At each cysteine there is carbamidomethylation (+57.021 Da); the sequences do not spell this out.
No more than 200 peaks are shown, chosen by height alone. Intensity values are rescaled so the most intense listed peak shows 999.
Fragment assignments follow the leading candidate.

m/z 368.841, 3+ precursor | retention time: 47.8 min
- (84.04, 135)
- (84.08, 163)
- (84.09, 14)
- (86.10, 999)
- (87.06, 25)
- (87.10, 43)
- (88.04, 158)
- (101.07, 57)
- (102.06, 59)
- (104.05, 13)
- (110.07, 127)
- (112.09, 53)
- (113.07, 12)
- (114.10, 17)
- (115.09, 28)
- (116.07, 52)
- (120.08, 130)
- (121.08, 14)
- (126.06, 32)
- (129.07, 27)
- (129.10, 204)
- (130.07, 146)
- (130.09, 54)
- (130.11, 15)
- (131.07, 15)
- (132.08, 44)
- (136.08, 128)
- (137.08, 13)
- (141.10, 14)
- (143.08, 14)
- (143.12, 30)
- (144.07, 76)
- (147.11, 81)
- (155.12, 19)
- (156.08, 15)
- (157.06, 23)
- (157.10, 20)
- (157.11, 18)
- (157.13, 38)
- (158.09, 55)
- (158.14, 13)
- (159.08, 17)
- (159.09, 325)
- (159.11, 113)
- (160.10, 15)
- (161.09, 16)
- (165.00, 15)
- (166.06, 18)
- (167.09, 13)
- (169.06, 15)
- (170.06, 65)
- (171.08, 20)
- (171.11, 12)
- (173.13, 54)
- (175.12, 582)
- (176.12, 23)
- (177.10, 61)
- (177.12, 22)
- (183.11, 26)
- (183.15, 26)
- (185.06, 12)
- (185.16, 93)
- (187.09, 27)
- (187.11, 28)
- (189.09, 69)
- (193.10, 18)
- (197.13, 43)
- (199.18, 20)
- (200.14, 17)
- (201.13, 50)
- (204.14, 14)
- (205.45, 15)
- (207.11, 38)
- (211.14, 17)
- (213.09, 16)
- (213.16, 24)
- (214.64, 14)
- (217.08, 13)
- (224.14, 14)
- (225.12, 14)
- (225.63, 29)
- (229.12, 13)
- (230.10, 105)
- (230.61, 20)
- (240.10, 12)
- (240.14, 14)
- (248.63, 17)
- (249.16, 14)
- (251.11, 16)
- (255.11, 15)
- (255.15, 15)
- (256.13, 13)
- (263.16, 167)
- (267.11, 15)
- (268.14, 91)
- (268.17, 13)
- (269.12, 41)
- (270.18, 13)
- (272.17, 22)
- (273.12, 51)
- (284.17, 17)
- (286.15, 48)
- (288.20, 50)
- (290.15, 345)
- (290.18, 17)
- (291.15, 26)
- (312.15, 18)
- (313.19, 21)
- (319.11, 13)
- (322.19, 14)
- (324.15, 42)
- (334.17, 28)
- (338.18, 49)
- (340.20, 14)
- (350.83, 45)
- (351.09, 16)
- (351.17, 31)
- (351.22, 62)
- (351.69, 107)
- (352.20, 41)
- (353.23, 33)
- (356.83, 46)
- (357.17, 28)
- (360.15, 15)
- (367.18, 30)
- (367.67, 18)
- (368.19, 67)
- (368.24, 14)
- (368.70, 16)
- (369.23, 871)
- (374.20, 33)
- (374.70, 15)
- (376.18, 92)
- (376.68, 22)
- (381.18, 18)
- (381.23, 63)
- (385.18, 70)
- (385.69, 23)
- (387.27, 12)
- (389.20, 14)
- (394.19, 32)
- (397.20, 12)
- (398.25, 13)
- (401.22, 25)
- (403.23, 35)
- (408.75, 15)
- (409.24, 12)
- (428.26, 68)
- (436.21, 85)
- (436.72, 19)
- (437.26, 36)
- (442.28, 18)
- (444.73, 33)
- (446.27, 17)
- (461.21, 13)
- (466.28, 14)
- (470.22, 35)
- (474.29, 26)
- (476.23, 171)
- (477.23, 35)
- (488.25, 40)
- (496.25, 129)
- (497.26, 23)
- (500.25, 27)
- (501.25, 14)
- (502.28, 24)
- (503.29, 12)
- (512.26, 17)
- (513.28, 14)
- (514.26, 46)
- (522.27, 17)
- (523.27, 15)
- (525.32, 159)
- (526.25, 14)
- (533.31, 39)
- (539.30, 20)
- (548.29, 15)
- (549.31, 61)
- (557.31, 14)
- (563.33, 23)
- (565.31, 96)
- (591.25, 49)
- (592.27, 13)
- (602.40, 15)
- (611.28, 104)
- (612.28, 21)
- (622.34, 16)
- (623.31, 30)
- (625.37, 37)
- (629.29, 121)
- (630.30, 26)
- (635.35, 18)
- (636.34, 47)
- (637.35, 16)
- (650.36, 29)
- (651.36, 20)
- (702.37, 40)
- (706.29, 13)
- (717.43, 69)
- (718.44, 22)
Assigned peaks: [(86.10, "imm. L/I"), (175.12, "y_1+"), (290.15, "y_2+"), (159.09, "imm. W"), (476.23, "y_3+"), (88.04, "imm. D"), (84.04, "imm. E-H2O"), (496.25, "b_4-H2O+"), (629.29, "b_5+"), (230.10, "y_3-NH3++"), (611.28, "b_5-H2O+"), (268.14, "b_2-H2O+"), (381.23, "b_3-H2O+"), (102.06, "a_1+"), (158.09, "y_1-NH3+"), (112.09, "imm. R-NH3"), (273.12, "y_2-NH3+"), (201.13, "LD-CO internal"), (591.25, "y_4+"), (286.15, "b_2+"), (514.26, "b_4+"), (87.10, "imm. L/I M+1"), (269.12, "b_2-NH3+"), (477.23, "y_3+ M+1"), (291.15, "y_2+ M+1"), (497.26, "b_4-H2O+ M+1"), (176.12, "y_1+ M+1"), (612.28, "b_5-H2O+ M+1"), (230.61, "y_3-NH3++ M+1"), (157.11, "y_1-H2O+"), (248.63, "b_4-H2O++"), (160.10, "imm. W M+1"), (229.12, "LD internal")]
Interpretation: ERLDDWDR
P(correct): 0.99
Modifications: none; Formula: C46H69N15O17; Backbone bonds with an ion: 5 of 7; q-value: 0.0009; Protein match: YLP motif-containing protein 1 (YLPM1, P49750); Organism: Homo sapiens; Order taken from the database: E1-R2, L3-D4

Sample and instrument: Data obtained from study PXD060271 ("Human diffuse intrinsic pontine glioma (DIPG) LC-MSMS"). Organism of origin: Homo sapiens. The sample: material: cells; extract: anti-Flag immunoprecipitation. enzyme=trypsin. Acquired on Q Exactive HF with HCD.